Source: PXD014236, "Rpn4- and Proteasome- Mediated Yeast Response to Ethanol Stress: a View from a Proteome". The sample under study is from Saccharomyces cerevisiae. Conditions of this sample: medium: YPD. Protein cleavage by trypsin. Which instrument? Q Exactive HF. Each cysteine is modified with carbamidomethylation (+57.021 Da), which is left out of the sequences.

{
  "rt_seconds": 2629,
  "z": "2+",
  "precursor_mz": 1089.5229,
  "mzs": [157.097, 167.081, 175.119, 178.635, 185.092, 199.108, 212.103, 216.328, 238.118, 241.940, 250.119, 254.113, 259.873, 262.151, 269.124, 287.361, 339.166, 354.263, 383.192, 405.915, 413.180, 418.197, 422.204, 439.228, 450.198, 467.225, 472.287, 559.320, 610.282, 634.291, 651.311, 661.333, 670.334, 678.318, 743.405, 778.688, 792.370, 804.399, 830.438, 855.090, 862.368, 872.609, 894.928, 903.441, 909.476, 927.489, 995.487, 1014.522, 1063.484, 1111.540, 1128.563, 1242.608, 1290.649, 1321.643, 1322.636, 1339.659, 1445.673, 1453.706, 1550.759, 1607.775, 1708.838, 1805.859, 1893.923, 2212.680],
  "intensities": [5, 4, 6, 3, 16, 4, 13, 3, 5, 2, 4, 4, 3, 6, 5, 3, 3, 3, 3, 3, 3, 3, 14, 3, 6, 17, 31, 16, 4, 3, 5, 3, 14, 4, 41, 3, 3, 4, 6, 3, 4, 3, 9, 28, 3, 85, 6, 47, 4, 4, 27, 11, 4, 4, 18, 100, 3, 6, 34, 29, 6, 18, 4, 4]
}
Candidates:
1. TSPSPTGPNPNNSPSPSSPISR	99%
Molecular formula: C90H144N28O35
Calculated mass: 2177.0349 Da
Precursor mass error: -1.7 ppm
Bonds covered: 17 of 21
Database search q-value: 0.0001
Protein match: COPII coat assembly protein SEC16 (SEC16, P48415)
Protein positions: 2127-2148
Neutral mass: 2177.031 Da
Order not fixed by the main ion series: T1-S2, P3-S4, P16-S17, P19-I20
Matched peaks:
mz,ion
1339.659,y13
927.489,y9
1014.522,y10
743.405,y7
1550.759,y15
472.287,y4
1607.775,y16
903.441,y18^2
1128.563,y11
1322.636,y13-NH3
467.225,int. PTGPN
185.092,int. SP
559.320,y5
670.334,y13^2
212.103,int. PN
1242.608,y12
894.928,y18-NH3^2
175.119,y1
1708.838,y17
995.487,y20^2
830.438,y8
1453.706,y14
262.151,y2
157.097,int. SP-CO
269.124,int. GPN
804.399,y16^2
1321.643,y13-H2O
1111.540,y11-NH3
199.108,int. PT
610.282,b7-H2O
167.081,int. SP-H2O
413.180,int. PNNS
909.476,y9-H2O
383.192,int. PSPT
661.333,y13-H2O^2